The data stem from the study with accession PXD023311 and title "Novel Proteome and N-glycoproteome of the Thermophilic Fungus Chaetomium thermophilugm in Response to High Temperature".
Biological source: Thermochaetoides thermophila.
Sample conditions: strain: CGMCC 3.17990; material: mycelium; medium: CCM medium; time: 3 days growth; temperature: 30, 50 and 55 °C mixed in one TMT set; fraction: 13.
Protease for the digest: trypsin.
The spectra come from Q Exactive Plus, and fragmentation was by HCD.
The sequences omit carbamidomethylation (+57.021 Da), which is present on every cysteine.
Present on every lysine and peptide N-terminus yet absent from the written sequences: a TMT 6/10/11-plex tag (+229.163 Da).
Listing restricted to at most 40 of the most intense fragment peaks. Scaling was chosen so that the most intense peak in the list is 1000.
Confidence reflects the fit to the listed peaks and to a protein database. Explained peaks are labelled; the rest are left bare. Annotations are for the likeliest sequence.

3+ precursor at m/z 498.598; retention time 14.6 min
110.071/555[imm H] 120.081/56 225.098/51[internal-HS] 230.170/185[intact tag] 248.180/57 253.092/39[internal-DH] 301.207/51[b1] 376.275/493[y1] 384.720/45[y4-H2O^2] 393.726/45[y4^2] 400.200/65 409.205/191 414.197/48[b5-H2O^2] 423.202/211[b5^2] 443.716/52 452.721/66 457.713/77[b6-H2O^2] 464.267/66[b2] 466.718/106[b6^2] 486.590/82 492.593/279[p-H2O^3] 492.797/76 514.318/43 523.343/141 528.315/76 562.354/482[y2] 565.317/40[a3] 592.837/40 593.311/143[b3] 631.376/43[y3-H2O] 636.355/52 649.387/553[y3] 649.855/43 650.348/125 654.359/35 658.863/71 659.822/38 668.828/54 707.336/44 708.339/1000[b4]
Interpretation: AYEDHSWK, probability 0.99
Explained intensity: 76%
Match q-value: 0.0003
From protein: Alpha,alpha-trehalose phosphate synthase subunit-like protein (CTHT_0055710, G0SC30)
Protein's organism: Chaetomium thermophilum
Neutral mass: 1492.772 Da